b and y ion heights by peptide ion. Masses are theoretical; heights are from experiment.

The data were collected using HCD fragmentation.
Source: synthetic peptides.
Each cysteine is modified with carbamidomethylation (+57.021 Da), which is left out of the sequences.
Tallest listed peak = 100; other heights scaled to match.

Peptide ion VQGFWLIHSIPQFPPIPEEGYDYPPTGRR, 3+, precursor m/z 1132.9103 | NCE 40
175.119	70	y_1
228.134	58	b_2
285.156	59	b_3
293.675	10	y_5^2
331.220	9	y_2
342.201	37	y_6^2
388.242	6	y_3
423.733	32	y_7^2
432.224	14	b_4
586.342	23	y_5
618.303	16	b_5
683.395	34	y_6
731.388	23	b_6
768.857	18	y_13^2
844.472	13	b_7
846.458	100	y_7
873.926	9	y_15^2
922.452	22	y_16^2
981.531	10	b_8
1068.562	11	b_9
1108.542	18	y_19^2
1333.672	8	y_23^2
1536.708	11	y_13

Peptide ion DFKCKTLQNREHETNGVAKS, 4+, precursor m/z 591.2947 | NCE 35
106.050	100	y_1
234.145	66	y_2
263.103	15	b_2
288.161	3	y_6^2
305.182	41	y_3
390.689	4	b_6^2
391.198	9	b_3
404.250	6	y_4
461.272	43	y_5
474.238	4	b_11^3
511.260	12	b_8^2
519.925	30	b_12^3
528.269	6	y_14^3
551.228	14	b_4
562.939	52	b_13^3
596.621	47	b_14^3
614.307	5	y_11^2
646.332	7	b_10^2
676.362	15	y_7
710.854	11	b_11^2
779.383	36	b_12^2
780.371	18	b_6
843.904	29	b_13^2
894.428	17	b_14^2

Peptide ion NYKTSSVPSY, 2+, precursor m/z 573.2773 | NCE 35
182.081	29	y_1
269.113	55	y_2
278.114	10	b_2
366.166	100	y_3
406.208	6	b_3
465.234	1	y_4
507.256	7	b_4
594.288	3	b_5
681.320	9	b_6
780.389	23	b_7
868.441	2	y_8
964.473	1	b_9

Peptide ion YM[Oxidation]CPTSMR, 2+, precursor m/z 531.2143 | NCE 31
175.119	9	y_1
296.150	3	y_5^2
306.159	3	y_2
311.106	28	b_2
376.165	7	y_6^2
393.191	5	y_3
449.683	6	y_7^2
471.137	6	b_3
494.239	6	y_4
591.292	84	y_5
751.323	100	y_6

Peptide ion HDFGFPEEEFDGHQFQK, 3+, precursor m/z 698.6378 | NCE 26
147.113	27	y_1
253.093	48	b_2
344.182	14	y_5^2
422.240	29	y_3
457.183	15	b_4
503.741	30	y_8^2
604.251	100	b_5
632.783	18	y_10^2
744.379	33	y_6
745.831	89	y_12^2
830.347	38	b_7
836.837	22	b_14^2
859.406	46	y_7
910.371	16	b_15^2
921.410	44	y_15^2
959.389	24	b_8
974.400	18	b_16^2
978.924	34	y_16^2
1006.474	23	y_8
1088.432	26	b_9
1135.517	22	y_9
1350.527	20	b_11
1490.655	16	y_12

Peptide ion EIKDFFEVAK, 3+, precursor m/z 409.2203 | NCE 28
147.113	50	y_1
159.113	2	y_3^2
218.150	72	y_2
297.168	12	y_5^2
317.218	61	y_3
371.229	1	b_3
446.261	100	y_4
486.256	2	b_4
492.263	11	y_8^2
548.805	2	y_9^2
593.329	25	y_5
633.324	8	b_5
740.398	2	y_6
855.425	6	y_7

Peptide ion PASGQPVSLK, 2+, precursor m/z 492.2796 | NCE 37
147.113	64	y_1
169.097	76	b_2
256.129	18	b_3
260.197	17	y_2
313.151	8	b_4
347.229	52	y_3
441.209	31	b_5
543.350	100	y_5
728.430	15	y_7
815.462	66	y_8
886.499	63	y_9

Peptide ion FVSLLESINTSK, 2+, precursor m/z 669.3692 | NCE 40
147.113	98	y_1
234.145	33	y_2
247.144	100	b_2
334.176	56	b_3
335.193	49	y_3
449.235	91	y_4
562.320	23	y_5
649.352	63	y_6
778.394	56	y_7
891.478	47	y_8
1004.562	15	y_9
1091.594	38	y_10

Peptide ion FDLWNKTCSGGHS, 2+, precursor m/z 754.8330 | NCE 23
243.109	18	y_2
263.103	21	b_2
300.130	5	y_3
357.152	11	y_4
376.187	31	b_3
444.184	10	y_5
474.204	7	y_9^2
562.266	15	b_4
567.243	30	y_10^2
604.214	13	y_6
623.785	100	y_11^2
676.309	10	b_5
681.299	25	y_12^2
702.312	79	b_12^2
705.262	40	y_7
804.404	6	b_6
833.357	23	y_8
905.452	7	b_7
947.400	60	y_9
1065.482	6	b_8
1133.479	25	y_10
1152.514	4	b_9
1246.563	3	y_11
1266.557	16	b_11